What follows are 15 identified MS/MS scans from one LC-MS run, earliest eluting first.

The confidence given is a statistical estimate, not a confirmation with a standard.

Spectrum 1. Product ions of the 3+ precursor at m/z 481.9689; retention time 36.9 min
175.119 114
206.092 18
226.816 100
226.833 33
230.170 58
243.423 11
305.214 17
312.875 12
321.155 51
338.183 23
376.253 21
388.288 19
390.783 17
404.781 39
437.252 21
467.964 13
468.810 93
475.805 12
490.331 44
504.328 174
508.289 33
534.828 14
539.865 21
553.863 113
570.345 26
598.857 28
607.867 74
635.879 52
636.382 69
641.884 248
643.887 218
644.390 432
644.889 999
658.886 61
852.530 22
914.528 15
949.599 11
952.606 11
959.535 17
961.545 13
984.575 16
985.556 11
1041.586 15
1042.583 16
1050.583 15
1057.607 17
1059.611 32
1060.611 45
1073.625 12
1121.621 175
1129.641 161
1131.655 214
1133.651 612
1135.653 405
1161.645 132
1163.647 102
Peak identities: 504.328 b4²⁺ | 175.119 y1 | 553.863 b5²⁺ | 468.810 b3²⁺ | 321.155 y2-NH3 | 404.781 b2²⁺ | 508.289 y4 | 338.183 y2 | 376.253 b1 | 437.252 y3 | 305.214 cleaved tag | 534.828 y6²⁺
Assignment: (tmtpro)-AK(tmtpro)QAVYR (fairly confident, 90%)
Explained intensity: 13%

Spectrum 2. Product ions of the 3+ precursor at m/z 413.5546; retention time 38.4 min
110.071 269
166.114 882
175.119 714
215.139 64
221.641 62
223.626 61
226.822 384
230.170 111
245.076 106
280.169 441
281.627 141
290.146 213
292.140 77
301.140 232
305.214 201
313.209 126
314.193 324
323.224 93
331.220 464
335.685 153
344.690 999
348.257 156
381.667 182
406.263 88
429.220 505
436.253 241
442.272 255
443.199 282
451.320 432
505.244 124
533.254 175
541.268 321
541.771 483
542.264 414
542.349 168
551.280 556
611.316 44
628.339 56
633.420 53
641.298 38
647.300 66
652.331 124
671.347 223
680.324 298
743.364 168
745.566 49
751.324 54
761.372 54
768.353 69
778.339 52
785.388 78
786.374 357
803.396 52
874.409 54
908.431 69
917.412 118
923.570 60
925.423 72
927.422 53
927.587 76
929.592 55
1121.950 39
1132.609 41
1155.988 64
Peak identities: 344.690 y5²⁺ | 166.114 y2²⁺ | 175.119 y1 | 551.280 b2 | 429.220 y3-NH3 | 331.220 y2 | 280.169 y4²⁺ | 786.374 y6-NH3 | 314.193 y2-NH3 | 680.324 b3 | 436.253 b1 | 671.347 y5-NH3 | 305.214 cleaved tag | 335.685 y5-H2O²⁺ | 313.209 y2-H2O | 652.331 a3 | 245.076 DE internal | 785.388 y6-H2O | 908.431 b5 | 223.626 y3²⁺ | 803.396 y6
Assignment: (tmtpro)-MDEIDRR (confident, 99%)
Explained intensity: 53%

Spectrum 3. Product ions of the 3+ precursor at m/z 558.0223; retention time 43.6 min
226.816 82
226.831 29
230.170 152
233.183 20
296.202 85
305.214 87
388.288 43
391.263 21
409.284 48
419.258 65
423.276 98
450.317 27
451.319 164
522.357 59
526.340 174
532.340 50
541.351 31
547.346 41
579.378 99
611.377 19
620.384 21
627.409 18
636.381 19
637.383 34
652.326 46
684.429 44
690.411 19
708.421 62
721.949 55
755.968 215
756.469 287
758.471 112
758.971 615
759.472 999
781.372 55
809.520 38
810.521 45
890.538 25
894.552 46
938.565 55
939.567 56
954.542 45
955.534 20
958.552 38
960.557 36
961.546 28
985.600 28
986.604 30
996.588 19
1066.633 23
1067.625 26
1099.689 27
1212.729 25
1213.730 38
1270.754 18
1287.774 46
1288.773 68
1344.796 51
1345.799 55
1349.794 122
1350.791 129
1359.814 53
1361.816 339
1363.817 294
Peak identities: 451.319 y1 | 579.378 y3 | 305.214 cleaved tag | 419.258 b1 | 708.421 y4 | 522.357 y2 | 532.340 b2 | 547.346 b4²⁺ | 391.263 a1 | 690.411 y4-H2O | 611.377 b6²⁺ | 627.409 y6²⁺
Assignment: (tmtpro)-NLK(tmtpro)EGAK(tmtpro) (fairly confident, 90%)
Explained intensity: 12%

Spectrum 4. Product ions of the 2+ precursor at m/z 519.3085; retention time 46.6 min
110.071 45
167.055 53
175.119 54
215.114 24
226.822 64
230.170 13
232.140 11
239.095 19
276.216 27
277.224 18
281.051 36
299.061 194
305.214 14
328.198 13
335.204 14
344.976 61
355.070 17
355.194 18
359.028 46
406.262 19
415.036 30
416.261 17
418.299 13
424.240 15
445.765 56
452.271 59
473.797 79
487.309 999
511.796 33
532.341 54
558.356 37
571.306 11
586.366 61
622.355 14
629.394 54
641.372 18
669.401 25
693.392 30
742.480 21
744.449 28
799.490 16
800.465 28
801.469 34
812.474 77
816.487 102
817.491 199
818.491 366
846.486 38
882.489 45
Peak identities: 487.309 precursor-CH4SO²⁺ | 586.366 y6 | 175.119 y1 | 629.394 b4-CH4SO | 558.356 b3-CH4SO | 693.392 b4 | 215.114 y2-NH3 | 742.480 b5-CH4SO | 416.261 y4 | 305.214 cleaved tag | 622.355 b3 | 328.198 y3-NH3 | 232.140 y2
Assignment: (tmtpro)-M(ox)GLALGR (fairly confident, 90%)
Explained intensity: 41%

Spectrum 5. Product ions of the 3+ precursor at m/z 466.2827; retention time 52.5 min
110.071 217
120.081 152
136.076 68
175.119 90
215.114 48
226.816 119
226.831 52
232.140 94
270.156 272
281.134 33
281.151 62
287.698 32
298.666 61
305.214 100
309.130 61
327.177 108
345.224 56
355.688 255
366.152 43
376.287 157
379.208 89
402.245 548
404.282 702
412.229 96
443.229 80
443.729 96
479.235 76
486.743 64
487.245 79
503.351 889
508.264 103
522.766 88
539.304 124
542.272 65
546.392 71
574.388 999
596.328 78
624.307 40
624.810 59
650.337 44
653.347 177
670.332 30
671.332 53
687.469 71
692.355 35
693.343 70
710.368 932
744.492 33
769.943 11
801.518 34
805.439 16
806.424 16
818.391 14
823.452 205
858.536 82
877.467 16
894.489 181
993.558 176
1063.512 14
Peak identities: 574.388 b3 | 710.368 y8 | 503.351 b2 | 404.282 b1 | 402.245 y4 | 270.156 y5²⁺ | 355.688 y8²⁺ | 110.071 H immonium | 823.452 y9 | 894.489 y10 | 653.347 y7 | 993.558 y11 | 376.287 a1 | 539.304 y5 | 327.177 y7²⁺ | 305.214 cleaved tag | 412.229 y9²⁺ | 232.140 y2 | 175.119 y1 | 858.536 b7 | 596.328 y6 | 546.392 a3 | 687.469 b4 | 693.343 y8-NH3 | 309.130 GGGH internal | 298.666 y6²⁺ | 345.224 y3 | 215.114 y2-NH3 | 801.518 b6 | 744.492 b5 | 806.424 y9-NH3 | 877.467 y10-NH3
Assignment: (tmtpro)-VVALGGGHGLGR (confident, 99%)
Explained intensity: 81%

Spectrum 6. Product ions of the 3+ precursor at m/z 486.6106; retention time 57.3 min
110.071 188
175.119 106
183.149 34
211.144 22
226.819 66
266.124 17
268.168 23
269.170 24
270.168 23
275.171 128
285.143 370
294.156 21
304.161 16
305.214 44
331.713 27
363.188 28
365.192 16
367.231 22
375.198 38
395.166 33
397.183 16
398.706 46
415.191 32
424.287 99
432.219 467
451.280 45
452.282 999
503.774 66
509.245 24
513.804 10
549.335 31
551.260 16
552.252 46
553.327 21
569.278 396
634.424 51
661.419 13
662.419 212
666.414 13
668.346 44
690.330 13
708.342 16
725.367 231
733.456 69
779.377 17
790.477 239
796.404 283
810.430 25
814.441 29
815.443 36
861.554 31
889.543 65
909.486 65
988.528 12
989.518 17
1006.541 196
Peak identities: 452.282 b1 | 432.219 y4 | 569.278 y5 | 285.143 y5²⁺ | 796.404 y8 | 790.477 b5 | 725.367 y7 | 662.419 b3 | 1006.541 y10 | 110.071 H immonium | 175.119 y1 | 424.287 a1 | 733.456 b4 | 503.774 y10²⁺ | 889.543 b6 | 909.486 y9 | 634.424 a3 | 398.706 y8²⁺ | 552.252 y5-NH3 | 305.214 cleaved tag | 668.346 y6 | 375.198 y3 | 183.149 PL-CO internal | 395.166 HGAE internal | 415.191 y4-NH3 | 861.554 a6 | 549.335 b2 | 363.188 y7²⁺ | 211.144 PL internal | 294.156 GVH internal | 266.124 HGA internal | 989.518 y10-NH3 | 779.377 y8-NH3 | 365.192 AGVH internal | 708.342 y7-NH3 | 304.161 y2 | 988.528 y10-H2O | 513.804 b7²⁺
Assignment: (tmtpro)-FPLAGVHGAER (confident, 99%)
Explained intensity: 89%

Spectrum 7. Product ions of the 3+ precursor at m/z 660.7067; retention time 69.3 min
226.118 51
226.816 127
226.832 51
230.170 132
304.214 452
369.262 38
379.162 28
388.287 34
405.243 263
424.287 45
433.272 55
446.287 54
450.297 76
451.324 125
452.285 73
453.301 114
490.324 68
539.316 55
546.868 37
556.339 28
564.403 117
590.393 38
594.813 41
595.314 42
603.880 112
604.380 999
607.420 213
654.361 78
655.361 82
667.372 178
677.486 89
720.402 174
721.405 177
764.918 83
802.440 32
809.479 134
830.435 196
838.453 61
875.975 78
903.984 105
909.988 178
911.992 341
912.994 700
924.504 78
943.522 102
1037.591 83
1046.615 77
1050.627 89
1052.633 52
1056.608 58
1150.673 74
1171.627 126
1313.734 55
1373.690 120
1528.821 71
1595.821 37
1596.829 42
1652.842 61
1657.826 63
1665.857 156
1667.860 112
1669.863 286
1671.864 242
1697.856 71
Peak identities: 304.214 y2²⁺ | 405.243 y4²⁺ | 607.420 y2 | 830.435 b4 | 667.372 b3 | 721.405 y9²⁺ | 809.479 y4 | 1171.627 b7 | 1373.690 b9 | 943.522 b5 | 764.918 y10²⁺ | 1037.591 y6 | 924.504 y5 | 1150.673 y7 | 452.285 b1 | 1528.821 y10 | 1056.608 b6 | 1313.734 y8 | 539.316 b2 | 424.287 a1 | 590.393 y2-NH3 | 802.440 a4 | 379.162 SQY internal
Assignment: (tmtpro)-FSQYLLDSDK(tmtpro)R (confident, 99%)
Explained intensity: 33%

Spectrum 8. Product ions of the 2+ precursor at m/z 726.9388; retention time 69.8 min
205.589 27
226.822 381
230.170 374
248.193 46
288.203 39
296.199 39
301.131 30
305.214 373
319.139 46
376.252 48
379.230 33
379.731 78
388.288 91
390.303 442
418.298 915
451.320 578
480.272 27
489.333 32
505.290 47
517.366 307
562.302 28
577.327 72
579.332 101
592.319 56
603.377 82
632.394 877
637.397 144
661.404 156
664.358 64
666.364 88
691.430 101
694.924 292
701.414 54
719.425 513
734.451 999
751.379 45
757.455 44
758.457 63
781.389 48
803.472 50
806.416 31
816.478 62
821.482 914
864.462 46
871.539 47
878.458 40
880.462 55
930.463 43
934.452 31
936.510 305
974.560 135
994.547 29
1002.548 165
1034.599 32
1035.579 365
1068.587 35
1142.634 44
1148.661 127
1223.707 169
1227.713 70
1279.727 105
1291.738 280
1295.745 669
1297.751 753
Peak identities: 734.451 y3 | 418.298 b1 | 821.482 y4 | 632.394 b3 | 451.320 y1 | 719.425 b4 | 390.303 a1 | 305.214 cleaved tag | 1035.579 y6 | 517.366 b2 | 936.510 y5 | 1002.548 b6 | 637.397 y2 | 974.560 a6 | 691.430 a4 | 816.478 b5 | 701.414 b4-H2O | 803.472 y4-H2O
Assignment: (tmtpro)-IVDSPWK(tmtpro) (confident, 99%)
Explained intensity: 59%

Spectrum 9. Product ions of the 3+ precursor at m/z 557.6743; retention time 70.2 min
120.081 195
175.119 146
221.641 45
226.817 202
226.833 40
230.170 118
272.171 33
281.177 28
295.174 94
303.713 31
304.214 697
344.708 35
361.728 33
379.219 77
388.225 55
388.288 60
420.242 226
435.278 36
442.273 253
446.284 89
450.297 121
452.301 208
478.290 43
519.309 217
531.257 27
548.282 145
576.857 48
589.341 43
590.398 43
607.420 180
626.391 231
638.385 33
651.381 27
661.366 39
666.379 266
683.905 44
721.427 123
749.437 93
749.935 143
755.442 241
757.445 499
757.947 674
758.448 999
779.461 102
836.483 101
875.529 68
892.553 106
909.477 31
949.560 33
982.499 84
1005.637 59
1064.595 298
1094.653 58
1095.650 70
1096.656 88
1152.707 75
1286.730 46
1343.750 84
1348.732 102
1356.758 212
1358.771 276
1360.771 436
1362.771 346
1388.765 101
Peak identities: 304.214 y2²⁺ | 1064.595 b7 | 666.379 b3 | 626.391 y8²⁺ | 420.242 b1 | 519.309 b2 | 120.081 F immonium | 607.420 y2 | 175.119 y1 | 892.553 y5 | 779.461 b4 | 836.483 b5 | 1152.707 y7 | 875.529 y5-NH3 | 1005.637 y6 | 576.857 y7²⁺ | 590.398 y2-NH3 | 638.385 a3 | 949.560 b6 | 361.728 y3²⁺
Assignment: (tmtpro)-DVFLGLDK(tmtpro)R (confident, 99%)
Explained intensity: 32%

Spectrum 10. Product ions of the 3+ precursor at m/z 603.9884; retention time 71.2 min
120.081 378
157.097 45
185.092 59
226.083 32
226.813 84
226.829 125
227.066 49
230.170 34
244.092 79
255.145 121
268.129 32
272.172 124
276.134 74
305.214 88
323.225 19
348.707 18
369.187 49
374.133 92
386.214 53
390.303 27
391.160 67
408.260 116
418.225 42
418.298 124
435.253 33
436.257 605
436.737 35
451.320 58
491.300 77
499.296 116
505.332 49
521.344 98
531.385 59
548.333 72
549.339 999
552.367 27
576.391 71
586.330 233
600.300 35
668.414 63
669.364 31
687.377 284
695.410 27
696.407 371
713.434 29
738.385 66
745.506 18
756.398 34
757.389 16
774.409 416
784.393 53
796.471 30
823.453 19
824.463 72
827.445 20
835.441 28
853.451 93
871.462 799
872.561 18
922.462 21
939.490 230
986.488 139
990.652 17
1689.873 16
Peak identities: 549.339 b2 | 871.462 y8 | 436.257 b1 | 774.409 y7 | 120.081 F immonium | 696.407 b3 | 687.377 y6 | 586.330 y5 | 939.490 b5 | 986.488 y9 | 272.172 y2 | 255.145 y2-NH3 | 499.296 y4 | 408.260 a1 | 521.344 a2 | 853.451 y8-H2O | 305.214 cleaved tag | 244.092 QD internal | 276.134 FQ internal | 824.463 b4 | 391.160 FQD internal | 668.414 a3 | 185.092 PS internal | 386.214 y3 | 369.187 y3-NH3 | 157.097 PS-CO internal | 600.300 PSTSLN internal | 756.398 y7-H2O | 669.364 y6-H2O | 796.471 a4 | 922.462 b5-NH3 | 757.389 y7-NH3
Assignment: (tmtpro)-MIFQDPSTSLNPR (confident, 99%)
Explained intensity: 80%

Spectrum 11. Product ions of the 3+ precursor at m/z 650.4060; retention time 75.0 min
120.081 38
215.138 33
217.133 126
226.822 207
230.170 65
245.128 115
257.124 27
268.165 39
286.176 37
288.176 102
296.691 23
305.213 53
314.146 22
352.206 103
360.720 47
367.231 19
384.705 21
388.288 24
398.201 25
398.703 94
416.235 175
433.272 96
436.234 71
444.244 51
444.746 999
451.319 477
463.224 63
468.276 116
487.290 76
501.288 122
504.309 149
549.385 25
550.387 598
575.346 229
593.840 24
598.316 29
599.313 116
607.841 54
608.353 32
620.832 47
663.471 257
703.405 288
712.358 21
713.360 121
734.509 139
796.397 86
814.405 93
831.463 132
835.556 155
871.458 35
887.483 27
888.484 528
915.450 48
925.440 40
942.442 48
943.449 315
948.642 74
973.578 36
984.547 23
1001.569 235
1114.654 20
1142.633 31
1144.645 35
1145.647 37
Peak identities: 550.387 y2 | 888.484 b6 | 451.319 y1 | 703.405 b4 | 663.471 y3 | 1001.569 b7 | 575.346 b3 | 835.556 y5 | 504.309 b2 | 734.509 y4 | 831.463 b5 | 433.272 b1 | 948.642 y6 | 305.213 cleaved tag | 268.165 ITA-H2O internal | 286.176 ITA internal | 973.578 a7 | 871.458 b6-NH3 | 215.138 IT internal | 257.124 QQ internal | 984.547 b7-NH3 | 314.146 QQG internal | 1114.654 b8
Assignment: (tmtpro)-QAAQQGIITAIVK(tmtpro) (confident, 99%)
Explained intensity: 48%

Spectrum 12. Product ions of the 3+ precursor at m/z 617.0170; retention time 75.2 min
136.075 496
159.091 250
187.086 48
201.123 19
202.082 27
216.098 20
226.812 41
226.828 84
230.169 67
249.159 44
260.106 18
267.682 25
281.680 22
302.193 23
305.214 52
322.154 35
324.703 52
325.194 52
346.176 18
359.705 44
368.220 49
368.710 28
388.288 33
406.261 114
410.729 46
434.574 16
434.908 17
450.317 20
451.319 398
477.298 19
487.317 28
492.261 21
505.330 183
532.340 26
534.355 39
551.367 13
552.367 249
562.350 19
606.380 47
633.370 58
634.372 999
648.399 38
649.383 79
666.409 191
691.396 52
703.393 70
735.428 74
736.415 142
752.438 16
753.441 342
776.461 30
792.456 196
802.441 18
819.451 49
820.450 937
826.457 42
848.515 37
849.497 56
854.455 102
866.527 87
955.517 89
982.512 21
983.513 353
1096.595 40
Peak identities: 634.372 b3 | 820.450 b4 | 136.075 Y immonium | 451.319 y1 | 983.513 b5 | 753.441 y4 | 159.091 W immonium | 552.367 y2 | 792.456 a4 | 666.409 y3 | 505.330 b2 | 736.415 y4-NH3 | 406.261 b1 | 955.517 a5 | 866.527 y5 | 649.383 y3-NH3 | 735.428 y4-H2O | 849.497 y5-NH3 | 305.214 cleaved tag | 325.194 y3-NH3²⁺ | 324.703 y3-H2O²⁺ | 368.220 y4-H2O²⁺ | 606.380 a3 | 1096.595 b6 | 534.355 y2-H2O | 648.399 y3-H2O | 848.515 y5-H2O | 368.710 y4-NH3²⁺ | 487.317 b2-H2O | 202.082 SN internal | 267.682 y2-H2O²⁺ | 216.098 NT internal | 201.123 LS internal | 802.441 b4-H2O
Assignment: (tmtpro)-TVEWYLSNTK(tmtpro) (confident, 99%)
Explained intensity: 84%

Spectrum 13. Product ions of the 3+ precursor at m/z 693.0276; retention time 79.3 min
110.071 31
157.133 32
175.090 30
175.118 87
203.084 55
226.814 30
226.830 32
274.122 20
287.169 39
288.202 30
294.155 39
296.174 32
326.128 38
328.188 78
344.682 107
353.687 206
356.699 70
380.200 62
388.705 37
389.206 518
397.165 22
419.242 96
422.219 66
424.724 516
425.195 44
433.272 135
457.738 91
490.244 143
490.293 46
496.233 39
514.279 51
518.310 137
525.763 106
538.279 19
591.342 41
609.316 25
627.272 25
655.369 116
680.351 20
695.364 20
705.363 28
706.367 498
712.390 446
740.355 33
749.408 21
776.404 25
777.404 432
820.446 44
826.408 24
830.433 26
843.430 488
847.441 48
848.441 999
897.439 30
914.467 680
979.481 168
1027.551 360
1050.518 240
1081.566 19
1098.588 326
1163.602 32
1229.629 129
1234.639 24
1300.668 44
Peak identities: 848.441 b6 | 914.467 y8 | 706.367 b4 | 843.430 y7 | 712.390 y6 | 777.404 b5 | 1027.551 y9 | 1098.588 y10 | 1050.518 b8 | 979.481 b7 | 518.310 y4 | 433.272 b1 | 1229.629 y11 | 655.369 y5 | 419.242 y3 | 457.738 y8²⁺ | 175.118 y1 | 328.188 y5²⁺ | 356.699 y6²⁺ | 422.219 y7²⁺ | 203.084 AM internal | 514.279 y9²⁺ | 490.293 b2 | 1300.668 y12 | 425.195 MGHV internal | 820.446 a6 | 591.342 b3 | 294.155 GHV internal | 326.128 MGH internal | 1163.602 b9 | 110.071 H immonium | 288.202 y2 | 897.439 y8-NH3 | 175.090 AM-CO internal | 830.433 b6-H2O | 1234.639 b10 | 826.408 y7-NH3 | 397.165 AMGH internal | 749.408 a5 | 274.122 AAM internal | 695.364 y6-NH3 | 1081.566 y10-NH3
Assignment: (tmtpro)-QGTDAAMALAMGHVMLR (confident, 99%)
Explained intensity: 75%

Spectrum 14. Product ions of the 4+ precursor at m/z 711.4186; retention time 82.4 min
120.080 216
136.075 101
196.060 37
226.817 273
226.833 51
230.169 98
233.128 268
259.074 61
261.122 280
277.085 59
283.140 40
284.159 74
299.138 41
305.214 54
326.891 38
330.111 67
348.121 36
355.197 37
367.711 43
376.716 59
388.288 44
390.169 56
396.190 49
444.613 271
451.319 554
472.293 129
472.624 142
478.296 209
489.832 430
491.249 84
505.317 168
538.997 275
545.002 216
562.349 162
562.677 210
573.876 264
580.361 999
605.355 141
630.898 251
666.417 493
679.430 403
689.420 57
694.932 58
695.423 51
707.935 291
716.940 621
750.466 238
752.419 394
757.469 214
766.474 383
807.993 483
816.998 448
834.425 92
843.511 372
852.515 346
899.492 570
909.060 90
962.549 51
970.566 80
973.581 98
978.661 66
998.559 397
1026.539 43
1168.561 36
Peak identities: 580.361 y2 | 716.940 b8²⁺ | 451.319 y1 | 666.417 b7²⁺ | 807.993 b10-H2O²⁺ | 816.998 b10²⁺ | 489.832 b3²⁺ | 679.430 y3 | 766.474 b9²⁺ | 843.511 b11-H2O²⁺ | 852.515 b11²⁺ | 707.935 b8-H2O²⁺ | 573.876 b5²⁺ | 630.898 b6²⁺ | 750.466 y4 | 757.469 b9-H2O²⁺ | 562.349 y2-H2O | 973.581 b13²⁺ | 909.060 b12²⁺ | 330.111 EM(ox)A-H2O internal | 978.661 b3 | 259.074 EM(ox)-H2O internal | 277.085 EM(ox) internal | 390.169 IEM(ox) internal | 305.214 cleaved tag | 695.423 precursor-CH4SO⁴⁺ | 962.549 y6-CH4SO | 1026.539 y6 | 283.140 PAN internal | 348.121 EM(ox)A internal
Assignment: (tmtpro)-LK(tmtpro)QPANATVTAIEM(ox)AVEK(tmtpro) (confident, 99%)
Explained intensity: 60%

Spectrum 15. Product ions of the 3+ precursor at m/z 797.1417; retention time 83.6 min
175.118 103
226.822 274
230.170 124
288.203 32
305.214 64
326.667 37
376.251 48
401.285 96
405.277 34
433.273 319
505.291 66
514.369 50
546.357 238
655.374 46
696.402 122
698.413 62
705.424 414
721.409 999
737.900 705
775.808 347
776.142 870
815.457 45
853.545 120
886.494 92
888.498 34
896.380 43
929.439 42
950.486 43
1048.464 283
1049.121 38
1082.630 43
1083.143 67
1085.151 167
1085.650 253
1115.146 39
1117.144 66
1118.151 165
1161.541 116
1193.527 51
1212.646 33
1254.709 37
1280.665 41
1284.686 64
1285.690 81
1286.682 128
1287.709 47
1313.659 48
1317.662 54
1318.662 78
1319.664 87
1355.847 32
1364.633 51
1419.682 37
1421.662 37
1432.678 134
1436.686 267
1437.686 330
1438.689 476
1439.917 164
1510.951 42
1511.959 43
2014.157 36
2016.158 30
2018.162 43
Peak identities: 776.142 precursor-CH4SO³⁺ iso1 | 775.808 precursor-CH4SO³⁺ | 1439.917 y10 | 853.545 y7 | 175.118 y1 | 401.285 y3 | 886.494 b6-CH4SO | 505.291 b2 | 305.214 cleaved tag | 514.369 y4 | 376.251 b1 | 815.457 b5-CH4SO | 1511.959 y11 iso1 | 950.486 b6 | 1510.951 y11 | 2014.157 y15 | 288.203 y2
Assignment: (tmtpro)-AEM(ox)NIAPGK(tmtpro)PLELLLR (fairly confident, 90%)
Explained intensity: 25%

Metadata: The proteins were cleaved with trypsin. Spectra from Orbitrap Fusion Lumos.